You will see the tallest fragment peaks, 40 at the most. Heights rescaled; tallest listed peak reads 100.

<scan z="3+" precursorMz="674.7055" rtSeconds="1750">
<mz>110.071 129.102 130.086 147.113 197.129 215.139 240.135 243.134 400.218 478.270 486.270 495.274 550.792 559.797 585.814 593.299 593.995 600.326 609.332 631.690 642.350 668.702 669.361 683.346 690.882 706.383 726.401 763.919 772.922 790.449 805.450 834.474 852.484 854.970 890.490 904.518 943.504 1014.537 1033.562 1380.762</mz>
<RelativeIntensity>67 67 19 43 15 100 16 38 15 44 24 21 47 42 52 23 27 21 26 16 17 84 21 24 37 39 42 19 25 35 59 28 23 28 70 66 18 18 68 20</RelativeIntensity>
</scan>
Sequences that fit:
* ELAEKAPLHEVVLDMSIK: very strong
Molecular formula: C90H152N22O28S
Monoisotopic mass: 2021.0867 Da
Precursor error: +3.9 ppm
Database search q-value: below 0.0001
Ion assignments: imm H (110.071); y_1-18 (129.102); y_1-17 (130.086); y_1 (147.113); a_2 (215.139); b_2 (243.134); int AEKA (400.218); y_4 (478.270); b_9-18(2+) (486.270); b_9(2+) (495.274); b_10-18(2+) (550.792); b_10(2+) (559.797); y_10(2+) (585.814); y_5 (593.299); y_16(3+) (593.995); b_11-18(2+) (600.326); b_11(2+) (609.332); y_17(3+) (631.690); b_6 (642.350); p-18(3+) (668.702); y_12(2+) (690.882); y_6 (706.383); y_13(2+) (726.401); b_14-18(2+) (763.919); b_14(2+) (772.922); y_14(2+) (790.449); y_7 (805.450); b_8-18 (834.474); b_8 (852.484); y_15(2+) (854.970); y_16(2+) (890.490); y_8 (904.518); y_9 (1033.562); y_12 (1380.762)

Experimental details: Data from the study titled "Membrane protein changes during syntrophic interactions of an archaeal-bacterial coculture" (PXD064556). The study covers Nitratidesulfovibrio vulgaris str. Hildenborough and Methanococcus maripaludis S2. Sample details: treatment: monoculture; material: whole cells; medium: CCMA medium, anaerobic, 37 °C; time: stationary phase. The digestion used trypsin. Mass spectrometer: Orbitrap Exploris 480. Fragmentation method: HCD.